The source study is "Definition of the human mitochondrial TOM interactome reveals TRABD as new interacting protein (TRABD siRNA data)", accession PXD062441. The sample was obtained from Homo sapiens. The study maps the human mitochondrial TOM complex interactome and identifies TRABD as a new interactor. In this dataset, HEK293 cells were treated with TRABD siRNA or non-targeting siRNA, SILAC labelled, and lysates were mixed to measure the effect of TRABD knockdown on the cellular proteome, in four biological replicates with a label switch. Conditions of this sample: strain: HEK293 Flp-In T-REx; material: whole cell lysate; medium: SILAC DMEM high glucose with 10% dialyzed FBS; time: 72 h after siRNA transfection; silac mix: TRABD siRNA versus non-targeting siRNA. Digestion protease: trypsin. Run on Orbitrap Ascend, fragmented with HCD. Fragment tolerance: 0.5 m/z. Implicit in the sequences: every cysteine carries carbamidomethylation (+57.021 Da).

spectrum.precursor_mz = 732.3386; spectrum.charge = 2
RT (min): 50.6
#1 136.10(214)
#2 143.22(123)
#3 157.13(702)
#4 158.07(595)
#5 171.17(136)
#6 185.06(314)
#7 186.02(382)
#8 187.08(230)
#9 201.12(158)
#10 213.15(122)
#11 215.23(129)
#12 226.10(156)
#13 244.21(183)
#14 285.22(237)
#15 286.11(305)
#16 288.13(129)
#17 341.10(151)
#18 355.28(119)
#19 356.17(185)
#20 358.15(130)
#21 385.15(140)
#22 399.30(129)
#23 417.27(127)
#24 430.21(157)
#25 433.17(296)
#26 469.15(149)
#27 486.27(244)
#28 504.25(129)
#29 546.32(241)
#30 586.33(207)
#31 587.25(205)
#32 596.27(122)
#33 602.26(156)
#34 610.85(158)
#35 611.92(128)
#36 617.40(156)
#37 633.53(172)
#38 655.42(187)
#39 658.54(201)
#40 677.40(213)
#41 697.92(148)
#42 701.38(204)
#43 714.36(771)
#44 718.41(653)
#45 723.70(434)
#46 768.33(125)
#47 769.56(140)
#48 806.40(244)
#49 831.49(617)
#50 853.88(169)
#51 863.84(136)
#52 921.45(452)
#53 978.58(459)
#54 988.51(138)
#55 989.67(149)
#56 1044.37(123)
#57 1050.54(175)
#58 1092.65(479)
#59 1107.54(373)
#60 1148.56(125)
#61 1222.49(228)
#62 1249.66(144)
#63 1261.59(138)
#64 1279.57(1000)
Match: AIGDGEDEMLFTR(+10) 0.99
Monoisotopic mass: 1462.6638 Da | Precursor mass error: -0.8 ppm | Share of listed intensity explained: 32% | Backbone bonds with an ion: 10 of 12 | Protein match: Insulin receptor substrate 4 (IRS4, O14654) | Organism: Homo sapiens | Residues the ladder does not order: A1-I2, T12-R13
Identified fragments: a2 = 157.13; y1 or b2 = 185.06; y2 = 286.11; y3 = 433.17; y4 = 546.32; y5 = 677.40; p-H2O++ = 723.70; y6 = 806.40; y7 = 921.45; y8 = 1050.54; y9 = 1107.54; y10 = 1222.49; b12-H2O or y11-H2O = 1261.59; y11 = 1279.57